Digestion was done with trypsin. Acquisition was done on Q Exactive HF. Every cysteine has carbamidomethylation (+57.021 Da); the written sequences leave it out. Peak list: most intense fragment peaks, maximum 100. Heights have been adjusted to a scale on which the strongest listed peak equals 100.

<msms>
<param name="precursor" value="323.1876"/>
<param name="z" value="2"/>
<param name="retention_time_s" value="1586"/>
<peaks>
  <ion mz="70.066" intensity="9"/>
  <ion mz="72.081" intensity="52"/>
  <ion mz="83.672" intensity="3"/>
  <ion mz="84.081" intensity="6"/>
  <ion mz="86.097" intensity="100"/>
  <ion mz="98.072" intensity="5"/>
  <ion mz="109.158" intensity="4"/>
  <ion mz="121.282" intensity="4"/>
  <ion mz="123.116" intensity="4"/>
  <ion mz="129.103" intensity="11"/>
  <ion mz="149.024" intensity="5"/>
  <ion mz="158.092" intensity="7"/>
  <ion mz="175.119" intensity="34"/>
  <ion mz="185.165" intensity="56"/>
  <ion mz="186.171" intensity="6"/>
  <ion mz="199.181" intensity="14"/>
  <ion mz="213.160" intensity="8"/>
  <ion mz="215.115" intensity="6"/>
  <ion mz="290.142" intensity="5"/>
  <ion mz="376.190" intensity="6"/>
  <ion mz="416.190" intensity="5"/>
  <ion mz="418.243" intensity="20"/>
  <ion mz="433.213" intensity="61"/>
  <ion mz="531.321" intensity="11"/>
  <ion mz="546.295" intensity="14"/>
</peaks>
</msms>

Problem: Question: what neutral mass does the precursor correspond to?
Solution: Taking the proton mass 1.00728 off the m/z and then multiplying by 2 gives 644.361 Da.

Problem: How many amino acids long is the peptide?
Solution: A total of 7 residues.

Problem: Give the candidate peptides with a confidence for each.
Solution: VLGGSGR (98%)

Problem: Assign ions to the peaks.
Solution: immonium V at 72.081; immonium L/I at 86.097; y1-NH3 at 158.092; y1 at 175.119; a2 at 185.165; b2 at 213.160; y2-NH3 at 215.115; y4 at 376.190; y5-NH3 at 416.190; y5 at 433.213; y6 at 546.295

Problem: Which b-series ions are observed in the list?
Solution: b2.

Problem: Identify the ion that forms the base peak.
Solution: m/z 86.097: immonium L/I, the immonium ion of leucine or isoleucine.

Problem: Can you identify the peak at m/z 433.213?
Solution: Ion y5 is the peak at m/z 433.213: the last 5 residues (GGSGR), charge 1+.